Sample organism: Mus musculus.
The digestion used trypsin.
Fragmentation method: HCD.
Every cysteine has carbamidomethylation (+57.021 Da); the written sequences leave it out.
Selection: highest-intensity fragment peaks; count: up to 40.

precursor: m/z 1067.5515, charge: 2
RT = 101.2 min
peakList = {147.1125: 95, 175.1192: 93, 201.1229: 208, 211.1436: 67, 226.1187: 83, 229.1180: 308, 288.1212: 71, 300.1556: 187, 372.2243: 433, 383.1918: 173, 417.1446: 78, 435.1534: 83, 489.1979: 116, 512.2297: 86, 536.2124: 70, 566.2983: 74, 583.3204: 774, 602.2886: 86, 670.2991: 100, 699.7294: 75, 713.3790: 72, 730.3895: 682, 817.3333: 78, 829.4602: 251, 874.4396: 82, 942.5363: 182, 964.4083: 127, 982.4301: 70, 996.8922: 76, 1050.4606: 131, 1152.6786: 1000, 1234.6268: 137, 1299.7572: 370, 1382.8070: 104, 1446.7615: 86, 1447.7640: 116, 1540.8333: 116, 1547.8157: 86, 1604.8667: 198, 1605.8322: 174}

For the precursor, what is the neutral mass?
Multiplying (m/z − 1.00728) by 2 gives a neutral mass of 2133.088 Da.

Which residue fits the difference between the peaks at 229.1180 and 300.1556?
Peak-to-peak difference 71.0376; matches alanine (A), residue mass 71.0371.

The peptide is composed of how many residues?
The peptide is 19 residues long.

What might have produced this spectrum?
DLATEGTM[Oxidation]FPLLVFPNPQK (99%)

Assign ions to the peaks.
- y10, 1152.6786
- y5, 583.3204
- y6, 730.3895
- y3, 372.2243
- y11, 1299.7572
- b2, 229.1180
- y7, 829.4602
- a2, 201.1229
- y14, 1604.8667
- b3, 300.1556
- y8, 942.5363
- b4-H2O, 383.1918
- b9-H2O, 964.4083
- y12 13C, 1447.7640
- b7-H2O, 670.2991
- y1, 147.1125
- y13, 1547.8157
- b5-H2O, 512.2297
- y12, 1446.7615
- int. PQ, 226.1187
- int. EGTM[Oxidation], 435.1534
- b8-H2O, 817.3333
- y5-NH3, 566.2983
- int. TEG, 288.1212
- b9, 982.4301
- int. PL, 211.1436